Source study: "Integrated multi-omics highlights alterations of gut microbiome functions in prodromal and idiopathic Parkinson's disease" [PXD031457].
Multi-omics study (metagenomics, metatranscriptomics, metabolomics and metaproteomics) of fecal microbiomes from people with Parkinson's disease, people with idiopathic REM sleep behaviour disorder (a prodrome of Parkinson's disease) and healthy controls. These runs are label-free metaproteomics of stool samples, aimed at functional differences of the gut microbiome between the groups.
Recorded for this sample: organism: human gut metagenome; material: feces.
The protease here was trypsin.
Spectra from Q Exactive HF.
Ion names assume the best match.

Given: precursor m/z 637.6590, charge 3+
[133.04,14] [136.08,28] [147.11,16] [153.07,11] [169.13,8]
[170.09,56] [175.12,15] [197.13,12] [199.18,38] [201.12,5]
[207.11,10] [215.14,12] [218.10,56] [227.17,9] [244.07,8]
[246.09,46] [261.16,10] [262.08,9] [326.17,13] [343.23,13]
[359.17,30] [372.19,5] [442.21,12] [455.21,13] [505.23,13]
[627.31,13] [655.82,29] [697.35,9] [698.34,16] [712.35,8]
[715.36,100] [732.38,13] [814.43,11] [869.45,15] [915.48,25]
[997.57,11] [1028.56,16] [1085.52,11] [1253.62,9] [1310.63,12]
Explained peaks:
ion	m/z
y1	175.12
y6	732.38
y7	869.45
y9	1085.52
y11	1253.62
y11^2	627.31
y12	1310.63
y12^2	655.82
y13^2	712.35
b2	227.17
y6-17	715.36
a2	199.18
immonium C(cam)	133.04
What it could be:
* IIC[Carbamidomethyl]TIGPASEHEDVLTR, very strong
Calculated mass: 1909.9568 Da
Mass error: -0.8 ppm
Intensity explained: 38%
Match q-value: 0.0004